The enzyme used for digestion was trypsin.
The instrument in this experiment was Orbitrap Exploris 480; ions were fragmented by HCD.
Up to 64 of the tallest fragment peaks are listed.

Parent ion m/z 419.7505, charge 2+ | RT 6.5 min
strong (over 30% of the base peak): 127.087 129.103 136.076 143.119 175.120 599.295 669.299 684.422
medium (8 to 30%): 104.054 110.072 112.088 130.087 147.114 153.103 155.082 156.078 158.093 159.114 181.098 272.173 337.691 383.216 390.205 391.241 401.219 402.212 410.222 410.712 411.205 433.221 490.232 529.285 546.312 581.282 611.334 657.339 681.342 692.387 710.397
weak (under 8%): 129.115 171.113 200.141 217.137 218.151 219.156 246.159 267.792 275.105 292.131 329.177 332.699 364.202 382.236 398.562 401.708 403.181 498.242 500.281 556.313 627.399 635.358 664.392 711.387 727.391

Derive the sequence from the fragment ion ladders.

With m/z 419.7505 and charge 2+, the precursor has a neutral mass of 837.486 Da.

Take water plus a proton (19.018) as the start and read the y series from the C-terminus:
y1 175.120: +156.102 = R
y2 246.159: +71.039 = A
y3 383.216: +137.057 = H
y4 498.242: +115.026 = D
y5 611.334: +113.092 = L/I
y6 710.397: +99.063 = V
What is left from the last y ion to MH+: 128.10 = K

The peptide that matches is KVIDHAR, with a calculated mass of 837.482 Da. Telling L from I takes more than these masses.

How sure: 99%
Marked peaks:
ion	m/z
y1	175.120
y5	611.334
y6	710.397
imm H	110.072
y6-H2O	692.387
y3	383.216
imm R-NH3	112.088
y1-NH3	158.093
b6++	332.699
imm R	129.115
b6	664.392
y2	246.159
y4	498.242